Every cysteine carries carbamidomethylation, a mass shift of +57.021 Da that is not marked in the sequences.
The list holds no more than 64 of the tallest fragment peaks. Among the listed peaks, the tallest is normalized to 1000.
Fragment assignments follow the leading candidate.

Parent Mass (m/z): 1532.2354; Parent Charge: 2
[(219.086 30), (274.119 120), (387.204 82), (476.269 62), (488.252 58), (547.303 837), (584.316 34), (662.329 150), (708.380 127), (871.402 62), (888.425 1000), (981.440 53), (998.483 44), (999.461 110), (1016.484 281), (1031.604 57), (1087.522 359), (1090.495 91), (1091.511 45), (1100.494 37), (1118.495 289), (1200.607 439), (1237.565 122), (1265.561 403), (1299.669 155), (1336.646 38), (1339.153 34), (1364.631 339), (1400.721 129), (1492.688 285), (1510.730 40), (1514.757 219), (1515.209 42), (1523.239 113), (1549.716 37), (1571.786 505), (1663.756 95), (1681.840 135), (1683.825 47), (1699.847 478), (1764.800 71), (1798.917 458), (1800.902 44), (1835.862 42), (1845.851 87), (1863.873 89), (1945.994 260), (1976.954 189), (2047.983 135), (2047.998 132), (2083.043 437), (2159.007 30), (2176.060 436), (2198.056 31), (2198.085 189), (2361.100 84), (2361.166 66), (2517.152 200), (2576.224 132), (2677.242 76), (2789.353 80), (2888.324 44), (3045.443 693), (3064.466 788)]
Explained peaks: b2 274.119, b3 387.204, y4 476.269, b4 488.252, y5 547.303, y6 662.329, y8-NH3 871.402, y8 888.425, b8 981.440, y9-H2O 998.483, y9-NH3 999.461, y9 1016.484, y10 1087.522, a9 1090.495, b9 1118.495, y11 1200.607, a10 1237.565, b10 1265.561, y12 1299.669, b11 1364.631, y13 1400.721, b12 1492.688, y14 1514.757, precursor-H2O++ 1523.239, b13 1549.716, y15 1571.786, b14 1663.756, y16-H2O 1681.840, y16 1699.847, b15 1764.800, y17 1798.917, a16 1835.862, b16-H2O 1845.851, b16 1863.873, y18 1945.994, b17 1976.954, b18 2047.983, y19 2083.043, b19-NH3 2159.007, b19 2176.060, y20 2198.056, b22 2517.152, y23 2576.224
Potential peptides:
1) SWITSQYDHFVQGNTVLAQPEDAGMIR: 0.99
Chemical formula: C135H203N37O43S
Precursor error: +0.2 ppm
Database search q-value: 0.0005
Species: Streptomyces rimosus
Neutral mass: 3062.456 Da
Order not fixed by the main ion series: S1-W2, S5-Y7, P20-E21, G24-R27

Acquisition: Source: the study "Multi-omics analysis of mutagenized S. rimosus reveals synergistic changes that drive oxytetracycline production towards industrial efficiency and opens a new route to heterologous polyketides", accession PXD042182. The sample was prepared from Streptomyces rimosus subsp. rimosus. Recorded for this sample: material: cells. For digestion, trypsin was used. Acquisition instrument: Q Exactive HF. Fragment m/z values are singly charged equivalents where a charge could be assigned, and as recorded otherwise.